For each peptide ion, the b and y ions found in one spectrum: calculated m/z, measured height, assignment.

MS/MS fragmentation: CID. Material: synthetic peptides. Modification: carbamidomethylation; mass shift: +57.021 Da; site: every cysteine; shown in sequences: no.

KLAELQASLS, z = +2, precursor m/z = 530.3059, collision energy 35
-----
219.134  10 (y2)
242.186  4 (b2)
306.166  4 (y3)
313.223  5 (b3)
377.203  13 (y4)
421.243  13 (b8^2)
442.266  22 (b4)
477.785  100 (b9^2)
505.262  16 (y5)
555.350  28 (b5)
618.346  11 (y6)
683.409  24 (b6)
747.388  4 (y7)
754.446  21 (b7)
818.425  3 (y8)
841.478  39 (b8)
931.509  1 (y9)
954.562  20 (b9)
-----

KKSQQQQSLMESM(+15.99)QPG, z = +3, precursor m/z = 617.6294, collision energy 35
-----
428.735  3 (b7^2)
528.793  3 (b9^2)
594.314  3 (b10^2)
600.346  5 (b5)
658.835  5 (b11^2)
702.351  3 (b12^2)
775.869  19 (b13^2)
839.898  100 (b14^2)
-----

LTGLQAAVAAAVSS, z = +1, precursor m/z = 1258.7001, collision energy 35
-----
513.303  1 (b5)
584.340  1 (b6)
655.377  3 (b7)
746.404  1 (y9)
754.446  9 (b8)
825.483  14 (b9)
874.463  1 (y10)
896.520  27 (b10)
967.557  57 (b11)
1066.625  100 (b12)
1145.616  1 (y13)
1153.658  79 (b13)
-----